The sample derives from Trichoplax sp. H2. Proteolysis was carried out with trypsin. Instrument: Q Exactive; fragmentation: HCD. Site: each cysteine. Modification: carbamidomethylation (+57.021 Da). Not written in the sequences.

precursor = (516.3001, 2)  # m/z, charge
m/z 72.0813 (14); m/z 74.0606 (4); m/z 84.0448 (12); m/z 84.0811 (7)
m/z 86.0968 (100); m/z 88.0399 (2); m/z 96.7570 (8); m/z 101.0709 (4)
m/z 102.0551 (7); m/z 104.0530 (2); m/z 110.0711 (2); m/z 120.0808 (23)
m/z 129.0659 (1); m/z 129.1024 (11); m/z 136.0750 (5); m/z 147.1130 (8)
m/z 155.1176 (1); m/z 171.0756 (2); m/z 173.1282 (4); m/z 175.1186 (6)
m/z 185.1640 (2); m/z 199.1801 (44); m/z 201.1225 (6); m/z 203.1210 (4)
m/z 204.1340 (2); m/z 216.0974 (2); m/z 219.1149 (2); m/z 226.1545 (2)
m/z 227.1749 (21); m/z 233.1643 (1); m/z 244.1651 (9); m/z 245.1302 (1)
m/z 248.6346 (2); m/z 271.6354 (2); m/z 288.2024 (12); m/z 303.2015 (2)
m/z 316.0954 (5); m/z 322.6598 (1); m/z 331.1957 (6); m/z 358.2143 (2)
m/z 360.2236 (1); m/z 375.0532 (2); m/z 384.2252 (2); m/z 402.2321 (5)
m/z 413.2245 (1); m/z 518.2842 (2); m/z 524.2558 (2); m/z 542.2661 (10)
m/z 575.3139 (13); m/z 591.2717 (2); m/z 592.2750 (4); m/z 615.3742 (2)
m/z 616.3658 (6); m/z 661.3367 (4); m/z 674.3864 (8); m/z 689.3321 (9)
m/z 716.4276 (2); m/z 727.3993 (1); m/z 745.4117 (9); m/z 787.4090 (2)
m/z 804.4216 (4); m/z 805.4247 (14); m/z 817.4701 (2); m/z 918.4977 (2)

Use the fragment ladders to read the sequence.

The 2+ precursor ion, m/z 516.3001, has neutral mass 1030.586 Da.

From a start of water plus a proton (19.018), the y ions read from the C-terminal end:
y1 147.1130: +128.0952 = K
y2 204.1340: +57.0210 = G
y3 303.2015: +99.0675 = V
y4 360.2236: +57.0221 = G
y6 518.2842: +158.0606 = a gap that fits A + S, or G + T (order open)
y7 575.3139: +57.0297 = G
y8 674.3864: +99.0725 = V
y9 805.4247: +131.0383 = M
y10 918.4977: +113.0730 = L/I
Last y -> MH+ (whole peptide): 113.10 = L/I

Reading the b ions from the N-terminus, with a proton (1.007) as the start:
b2 227.1749: +226.1676 = perhaps L/I + L/I
b3 358.2143: +131.0394 = M

Putting the steps together: LLMVG[158.0606]GVGK. This is not a full sequence. Read L as L or I.

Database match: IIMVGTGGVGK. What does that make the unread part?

The gap of 158.0606 is TG, calculated 158.069.
The whole peptide comes to 1030.585 Da, against 1030.586 measured.

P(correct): 99%
Annotated peaks: 86.0968 [imm. L/I], 199.1801 [a_2], 227.1749 [b_2], 805.4247 [y_9], 72.0813 [imm. V], 575.3139 [y_7], 129.1024 [y_1-H2O], 147.1130 [y_1], 674.3864 [y_8], 84.0811 [imm. K-NH3], 74.0606 [imm. T], 216.0974 [int(GTG)], 104.0530 [imm. M], 358.2143 [b_3], 204.1340 [y_2], 918.4977 [y_10], 518.2842 [y_6], 303.2015 [y_3], 787.4090 [y_9-H2O], 245.1302 [int(IM)], 360.2236 [y_4]